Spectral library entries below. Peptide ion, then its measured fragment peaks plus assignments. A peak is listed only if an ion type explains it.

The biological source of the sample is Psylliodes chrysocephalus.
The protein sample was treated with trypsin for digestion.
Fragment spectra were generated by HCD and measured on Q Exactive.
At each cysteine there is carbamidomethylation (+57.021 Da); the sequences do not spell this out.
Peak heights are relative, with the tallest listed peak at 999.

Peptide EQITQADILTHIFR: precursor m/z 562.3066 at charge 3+
120.081 (int. 999) "imm. F";
175.119 (int. 130) "y1";
215.139 (int. 90) "int IT";
230.113 (int. 247) "a2";
240.098 (int. 402) "b2-18";
258.108 (int. 251) "b2";
322.186 (int. 115) "y2";
353.182 (int. 89) "b3-18";
435.272 (int. 117) "y3";
543.309 (int. 188) "y9^2+";
572.328 (int. 176) "y4";
598.334 (int. 115) "y10-18^2+";
598.827 (int. 225) "y10-17^2+";
657.863 (int. 151) "y11^2+";
658.364 (int. 156) "y11^2+ 13C";
673.378 (int. 334) "y5";
786.464 (int. 268) "y6";
899.545 (int. 104) "y7";
1014.570 (int. 142) "y8";
1085.610 (int. 250) "y9"
Confidence in the match: firm, 99%

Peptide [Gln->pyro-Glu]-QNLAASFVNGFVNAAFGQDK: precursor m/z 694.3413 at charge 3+
147.113 (int. 48) "y1";
186.087 (int. 52) "int NA";
207.113 (int. 179) "int SF-28";
214.119 (int. 73) "int VN";
219.149 (int. 71) "int FV-28";
226.082 (int. 66) "b2";
235.108 (int. 165) "int SF";
247.143 (int. 43) "int FV";
262.140 (int. 81) "y2";
288.134 (int. 103) "int ASF-18";
306.144 (int. 62) "int ASF";
311.171 (int. 384) "a3";
319.139 (int. 108) "int NGF";
334.174 (int. 44) "int SFV";
339.166 (int. 999) "b3";
382.207 (int. 82) "a4";
390.202 (int. 49) "y3";
410.203 (int. 881) "b4";
418.210 (int. 76) "int FVNG";
447.219 (int. 323) "y4";
481.241 (int. 300) "b5";
540.262 (int. 55) "y10-17^2+";
550.262 (int. 129) "b6-18";
568.272 (int. 66) "b6";
594.288 (int. 350) "y5";
665.326 (int. 361) "y6";
697.327 (int. 94) "b7-18";
736.363 (int. 212) "y7";
850.406 (int. 500) "y8";
932.443 (int. 42) "y9-17";
949.475 (int. 316) "y9";
985.467 (int. 101) "b10";
1096.532 (int. 70) "y10";
1153.559 (int. 149) "y11";
1250.575 (int. 59) "y12-17";
1267.609 (int. 193) "y12"
Confidence in the match: firm, 99%

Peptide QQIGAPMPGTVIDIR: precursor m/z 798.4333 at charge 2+
129.066 (int. 54) "int GA";
175.119 (int. 68) "y1";
201.105 (int. 60) "int PM-28";
229.100 (int. 56) "int PM";
239.114 (int. 222) "b2-18";
240.097 (int. 195) "b2-17";
242.150 (int. 47) "int QI";
257.124 (int. 325) "b2";
288.203 (int. 608) "y2";
352.198 (int. 107) "b3-18";
353.181 (int. 194) "b3-17";
370.208 (int. 118) "b3";
403.230 (int. 37) "y3";
409.219 (int. 79) "b4-18";
410.203 (int. 508) "b4-17";
427.229 (int. 33) "b4";
435.756 (int. 93) "y8^2+";
480.257 (int. 164) "b5-18";
481.242 (int. 148) "b5-17";
498.268 (int. 70) "b5";
549.803 (int. 43) "y10^2+";
583.307 (int. 42) "int PGTVID";
708.349 (int. 34) "b7-18";
789.428 (int. 319) "parent-18^2+";
870.505 (int. 445) "y8";
1001.545 (int. 45) "y9";
1098.598 (int. 999) "y10";
1169.636 (int. 79) "y11";
1226.656 (int. 341) "y12";
1290.649 (int. 61) "b13-18";
1339.741 (int. 216) "y13"
Confidence in the match: firm, 99%